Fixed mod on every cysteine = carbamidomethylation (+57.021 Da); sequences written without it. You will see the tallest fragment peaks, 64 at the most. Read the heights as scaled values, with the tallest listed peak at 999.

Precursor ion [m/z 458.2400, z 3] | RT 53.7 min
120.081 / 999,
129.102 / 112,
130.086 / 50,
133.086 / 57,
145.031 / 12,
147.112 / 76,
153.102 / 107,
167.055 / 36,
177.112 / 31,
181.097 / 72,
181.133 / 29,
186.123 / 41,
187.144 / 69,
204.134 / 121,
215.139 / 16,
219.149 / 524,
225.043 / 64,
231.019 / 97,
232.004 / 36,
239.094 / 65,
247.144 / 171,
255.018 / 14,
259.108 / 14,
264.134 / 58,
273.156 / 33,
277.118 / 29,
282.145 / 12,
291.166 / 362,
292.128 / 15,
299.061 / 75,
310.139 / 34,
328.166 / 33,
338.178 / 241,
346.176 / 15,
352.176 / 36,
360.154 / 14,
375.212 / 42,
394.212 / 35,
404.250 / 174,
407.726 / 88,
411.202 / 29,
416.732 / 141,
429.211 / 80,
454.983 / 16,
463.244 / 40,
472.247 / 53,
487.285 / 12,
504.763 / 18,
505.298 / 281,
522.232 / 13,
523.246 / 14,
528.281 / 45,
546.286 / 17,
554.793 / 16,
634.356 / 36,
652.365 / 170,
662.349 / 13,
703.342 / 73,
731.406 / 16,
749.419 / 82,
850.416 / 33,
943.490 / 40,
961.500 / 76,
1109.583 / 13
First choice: FVFETPFTLSGK (prob. 0.90)
PTMs: none; Theoretical neutral mass: 1371.7075 Da; Matched intensity: 71%; Backbone bonds with an ion: 9 of 11; Protein match: Dedicator of cytokinesis protein 10 (DOCK10, Q96BY6); Neutral mass: 1371.698 Da
Peaks accounted for: 120.081 F immonium; 219.149 a2; 291.166 y3; 505.298 y5; 404.250 y4; 247.144 b2; 652.365 y6; 416.732 y8-H2O(2+); 204.134 y2; 129.102 y1-H2O; 749.419 y7; 961.500 y9-H2O; 147.112 y1; 703.342 b6-H2O; 187.144 int. TL-CO; 130.086 y1-NH3; 375.212 y7(2+); 186.123 y2-H2O; 634.356 y6-H2O; 394.212 b3; 273.156 y3-H2O; 328.166 int. TPF-H2O; 850.416 b7-H2O; 277.118 int. FE; 554.793 y10-H2O(2+); 215.139 int. TL; 731.406 y7-H2O; 346.176 int. TPF; 259.108 int. FE-H2O; 487.285 y5-H2O

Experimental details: The sample was obtained from Homo sapiens. The enzyme used for digestion was trypsin. The fragmentation method was HCD.